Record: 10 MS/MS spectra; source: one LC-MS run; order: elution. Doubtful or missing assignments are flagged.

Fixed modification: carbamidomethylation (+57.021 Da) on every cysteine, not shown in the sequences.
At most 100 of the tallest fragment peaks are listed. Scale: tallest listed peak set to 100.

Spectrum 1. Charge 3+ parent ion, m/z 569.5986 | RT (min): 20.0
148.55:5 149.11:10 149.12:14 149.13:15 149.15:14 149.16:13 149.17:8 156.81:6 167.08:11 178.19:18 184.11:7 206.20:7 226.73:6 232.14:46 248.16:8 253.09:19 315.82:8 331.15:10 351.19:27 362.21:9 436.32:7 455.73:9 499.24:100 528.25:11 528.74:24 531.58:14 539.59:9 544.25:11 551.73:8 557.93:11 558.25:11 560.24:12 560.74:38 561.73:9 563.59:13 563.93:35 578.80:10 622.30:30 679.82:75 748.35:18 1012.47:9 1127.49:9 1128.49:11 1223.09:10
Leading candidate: NPHDSTGAPETRPDGR (prob. 90%)
Molecular formula: C68H107N25O27; Intensity explained: 51%; Bonds covered: 6 of 15; Protein match: Succinate dehydrogenase assembly factor 1, mitochondrial (SDHAF1, A6NFY7); Protein positions: 100-115; Measured neutral mass: 1705.774 Da; Order taken from the database: S5-E10, T11-D14, G15-R16
Peaks accounted for: y2 +GR (232.14), y6²⁺ (351.19), y12²⁺ (622.30), y13²⁺ +D (679.82), y14²⁺ +H (748.35), y14³⁺ (499.24), y15³⁺ +P (531.58), y8-NH3²⁺ (455.73), b3-H2O (331.15), a2 (184.11), parent-H2O³⁺ (563.59), parent-NH3³⁺ (563.93)

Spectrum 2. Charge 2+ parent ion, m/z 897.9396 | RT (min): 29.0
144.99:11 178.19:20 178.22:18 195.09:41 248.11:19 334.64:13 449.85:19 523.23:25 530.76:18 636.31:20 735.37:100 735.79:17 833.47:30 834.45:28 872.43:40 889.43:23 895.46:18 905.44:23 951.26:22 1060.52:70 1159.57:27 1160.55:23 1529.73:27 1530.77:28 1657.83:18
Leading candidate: HGAGAEISTVHPEQYAK (prob. 90%)
Molecular formula: C78H119N23O26; Intensity explained: 65%; Bonds covered: 7 of 16; Protein match: Phosphatidylinositol 5-phosphate 4-kinase type-2 gamma (PIP4K2C, Q8TBX8); Protein positions: 394-410; Measured neutral mass: 1793.865 Da; Order taken from the database: G4-E6, S8-V10, P12-K17
Peaks accounted for: y6 (735.37), y7 +H (872.43), y10 +STV (1159.57), y14 (1529.73), y16 +GA (1657.83), b2 +HG (195.09), b6 (523.23), b7 +I (636.31), b11 (1060.52), b11²⁺ (530.76), b3-H2O (248.11), b10-H2O (905.44), parent-NH3²⁺ (889.43)

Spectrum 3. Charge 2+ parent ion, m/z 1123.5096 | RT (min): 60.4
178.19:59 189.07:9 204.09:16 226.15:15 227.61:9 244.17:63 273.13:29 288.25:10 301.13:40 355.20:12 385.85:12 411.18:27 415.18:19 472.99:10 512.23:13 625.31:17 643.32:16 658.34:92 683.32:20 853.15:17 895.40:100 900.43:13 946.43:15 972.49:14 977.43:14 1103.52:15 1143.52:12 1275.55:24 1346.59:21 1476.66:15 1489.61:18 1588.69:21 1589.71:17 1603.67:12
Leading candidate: HYQTIQEAGDWCVPSTEPK (prob. 90%)
Molecular formula: C98H144N26O33S; Intensity explained: 57%; Bonds covered: 8 of 18; Protein match: [Pyruvate dehydrogenase (acetyl-transferring)] kinase isozyme 2, mitochondrial (PDK2, Q15119); Protein positions: 381-399; Measured neutral mass: 2245.005 Da; Order taken from the database: H1-Y2, Q3-I5, Q6-E7, G9-D10, W11-C12, P14-E17, P18-K19
Peaks accounted for: y2 +PK (244.17), y6 (658.34), y9 +WCV (1103.52), y11 +GD (1275.55), y12 +A (1346.59), b2 +HY (301.13), b5 +QTI (643.32), b7 +QE (900.43), b10 +AGD (1143.52), b12 +WC (1489.61), b13 +V (1588.69), y2-H2O (226.15), y3-H2O (355.20), b3-H2O (411.18), b4-H2O (512.23), b5-H2O (625.31), a2 (273.13), PSTE internal (415.18)

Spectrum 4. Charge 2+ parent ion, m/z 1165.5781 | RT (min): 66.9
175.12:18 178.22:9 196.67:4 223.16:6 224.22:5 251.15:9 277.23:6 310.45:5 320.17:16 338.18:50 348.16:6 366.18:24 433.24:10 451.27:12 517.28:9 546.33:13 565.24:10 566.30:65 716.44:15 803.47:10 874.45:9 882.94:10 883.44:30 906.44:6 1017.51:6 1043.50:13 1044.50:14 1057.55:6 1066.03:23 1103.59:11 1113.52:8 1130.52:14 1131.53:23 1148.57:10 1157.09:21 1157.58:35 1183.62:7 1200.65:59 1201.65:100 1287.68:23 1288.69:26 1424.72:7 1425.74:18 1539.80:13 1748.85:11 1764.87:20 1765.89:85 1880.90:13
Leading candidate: SLHLDPENHSPPFQTINVER (prob. 90%)
Molecular formula: C102H156N30O33; Intensity explained: 45%; Bonds covered: 9 of 19; Protein match: Low-density lipoprotein receptor-related protein 2 (LRP2, P98164); Protein positions: 2400-2419; Measured neutral mass: 2329.142 Da; Order taken from the database: S1-H3, P6-N8, P12-I16, N17-E19
Peaks accounted for: y1 +R (175.12), y4 +NVE (517.28), y9 (1103.59), y10 +P (1200.65), y11 +S (1287.68), y12 +H (1424.72), y15 +PEN (1764.87), y15²⁺ (882.94), b3 +SLH (338.18), b4 +L (451.27), b5 +D (566.30), b8 +PEN (906.44), b9 +H (1043.50), b10 +S (1130.52), y10-NH3 (1183.62), b3-H2O (320.17), HLD internal (366.18), PENHS internal (565.24), b9+i (1044.50), y11+i (1288.69)

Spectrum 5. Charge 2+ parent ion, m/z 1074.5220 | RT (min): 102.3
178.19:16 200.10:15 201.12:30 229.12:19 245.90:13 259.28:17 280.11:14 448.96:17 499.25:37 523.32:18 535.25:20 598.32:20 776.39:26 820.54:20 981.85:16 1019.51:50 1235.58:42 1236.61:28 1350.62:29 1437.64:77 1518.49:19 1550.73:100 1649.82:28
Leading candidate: DLAQAVLSDSESGVQLSGSER (prob. 90%)
Molecular formula: C87H146N26O37; Intensity explained: 69%; Bonds covered: 9 of 20; Protein match: Rootletin (CROCC, Q5TZA2); Protein positions: 455-475; Measured neutral mass: 2147.029 Da; Order taken from the database: D1-L2, A3-A5, S10-E11, S12-V14, Q15-L16, S17-R21
Peaks accounted for: y5 (535.25), y7 +QL (776.39), y10 +SGV (1019.51), y12 +SE (1235.58), y13 +D (1350.62), y14 +S (1437.64), y15 +L (1550.73), b2 +DL (229.12), b5 +AQA (499.25), b6 +V (598.32), a2 (201.12), AQ internal (200.10)

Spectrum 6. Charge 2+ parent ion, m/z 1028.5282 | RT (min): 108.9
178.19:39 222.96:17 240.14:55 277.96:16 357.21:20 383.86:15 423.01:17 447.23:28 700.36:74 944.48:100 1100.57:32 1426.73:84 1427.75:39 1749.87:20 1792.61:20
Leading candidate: GTVVLCPQTGVPFPLDNNK (prob. 90%)
Molecular formula: C91H146N24O28S; Intensity explained: 63%; Bonds covered: 5 of 18; Protein match: Interleukin-17 receptor B (IL17RB, Q9NRM6); Protein positions: 266-284; Measured neutral mass: 2055.042 Da; Order taken from the database: G1-V4, L5-C6, P7-T9, G10-V11, P12-F13, P14-K19
Peaks accounted for: y6 (700.36), y8 +PF (944.48), y10 +GV (1100.57), y13 +PQT (1426.73), b4 (357.21), b3-H2O (240.14)

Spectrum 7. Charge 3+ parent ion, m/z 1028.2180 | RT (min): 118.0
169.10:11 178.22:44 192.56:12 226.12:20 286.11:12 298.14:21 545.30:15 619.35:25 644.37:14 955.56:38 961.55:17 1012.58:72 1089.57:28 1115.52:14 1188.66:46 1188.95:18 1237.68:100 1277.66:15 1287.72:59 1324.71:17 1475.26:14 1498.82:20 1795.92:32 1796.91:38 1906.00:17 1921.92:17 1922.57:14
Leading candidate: KDLYVQTLQVVPAESSSPQGPLTVLQER (prob. 90%)
Molecular formula: C136H224N36O45; Intensity explained: 71%; Bonds covered: 11 of 27; Protein match: Arrestin-C (ARR3, P36575); Protein positions: 73-100; Measured neutral mass: 3081.632 Da; Order taken from the database: K1-V5, Q6-L8, P12-S16, P18-Q19, P21-T23, L25-R28
Peaks accounted for: y4 (545.30), y5 +V (644.37), y8 +PLT (955.56), y9 +G (1012.58), y11 +PQ (1237.68), y12 +S (1324.71), y17 (1795.92), b5 (619.35), b8 +QTL (961.55), b9 +Q (1089.57), b10 +V (1188.66), b11 +V (1287.72), b2-H2O (226.12), PA internal (169.10), y17+i (1796.91)

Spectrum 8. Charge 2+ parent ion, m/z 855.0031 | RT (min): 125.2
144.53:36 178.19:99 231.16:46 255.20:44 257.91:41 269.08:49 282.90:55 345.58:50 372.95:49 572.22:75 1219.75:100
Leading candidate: FWRPQLLLLVGNPR (prob. 60%)
Measured neutral mass: 1707.992 Da
Peaks accounted for: y11 (1219.75)

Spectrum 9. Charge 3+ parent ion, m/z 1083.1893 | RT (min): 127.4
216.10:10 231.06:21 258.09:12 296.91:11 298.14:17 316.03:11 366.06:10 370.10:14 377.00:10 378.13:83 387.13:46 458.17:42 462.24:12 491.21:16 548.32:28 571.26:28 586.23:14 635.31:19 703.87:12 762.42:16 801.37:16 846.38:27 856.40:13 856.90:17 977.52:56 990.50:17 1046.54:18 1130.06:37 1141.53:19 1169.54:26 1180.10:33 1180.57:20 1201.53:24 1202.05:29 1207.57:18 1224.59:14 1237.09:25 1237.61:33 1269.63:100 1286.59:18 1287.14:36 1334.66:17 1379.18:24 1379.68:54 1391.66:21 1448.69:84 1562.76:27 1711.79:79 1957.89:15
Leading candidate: DDFLGQVDVPLSHLPTEDPTMERPYTFK (prob. 90%)
Molecular formula: C146H219N35O47S; Intensity explained: 37%; Bonds covered: 7 of 27; Protein match: E3 ubiquitin-protein ligase NEDD4-like (NEDD4L, Q96PU5); Protein positions: 102-129; Measured neutral mass: 3246.546 Da; Order taken from the database: G5-V7, D8-V9, P10-L14, P15-D18, P19-K28
Peaks accounted for: y10 (1269.63), y10²⁺ (635.31), y14 (1711.79), y14²⁺ (856.40), y19²⁺ (1130.06), y21²⁺ +DV (1237.09), y24²⁺ +GQV (1379.18), b2 +DD (231.06), b3 +F (378.13), b4 +L (491.21), y7-NH3²⁺ (462.24), y14²⁺+i (856.90), y24²⁺+i (1379.68)

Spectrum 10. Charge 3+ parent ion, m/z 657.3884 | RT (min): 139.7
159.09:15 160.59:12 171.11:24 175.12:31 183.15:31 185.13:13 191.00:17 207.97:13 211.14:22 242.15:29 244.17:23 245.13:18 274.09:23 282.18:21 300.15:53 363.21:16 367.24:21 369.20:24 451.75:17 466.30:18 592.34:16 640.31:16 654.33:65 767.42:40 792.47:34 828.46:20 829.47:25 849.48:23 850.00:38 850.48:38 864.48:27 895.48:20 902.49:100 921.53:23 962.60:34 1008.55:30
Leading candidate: LPALGLGVLQLQLGLDGHR (prob. 90%)
Molecular formula: C89H152N26O24; Intensity explained: 35%; Bonds covered: 8 of 18; Protein match: Alpha-mannosidase 2x (MAN2A2, P49641); Protein positions: 710-728; Measured neutral mass: 1969.143 Da; Order taken from the database: L1-P2, L4-Q10, G14-D16, G17-H18
Peaks accounted for: y1 +R (175.12), y3 +GH (369.20), y6 +GLD (654.33), y7 +L (767.42), y8 +Q (895.48), y9 +L (1008.55), b2 +LP (211.14), b3 +A (282.18), b10 (962.60), a2 (183.15), ALG internal (242.15)

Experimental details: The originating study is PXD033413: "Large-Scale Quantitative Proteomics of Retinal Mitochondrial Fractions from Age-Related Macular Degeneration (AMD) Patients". Source species: Homo sapiens. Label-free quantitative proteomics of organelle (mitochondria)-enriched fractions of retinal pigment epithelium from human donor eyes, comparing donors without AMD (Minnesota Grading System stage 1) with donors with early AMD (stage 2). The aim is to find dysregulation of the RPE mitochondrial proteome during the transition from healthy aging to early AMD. Conditions of this sample: material: retinal pigment epithelium, organelle-enriched fraction; clinical group: early AMD (Minnesota Grading System stage 2). The proteins were cleaved with trypsin. The mass spectrometer used for acquisition was Orbitrap Fusion Lumos.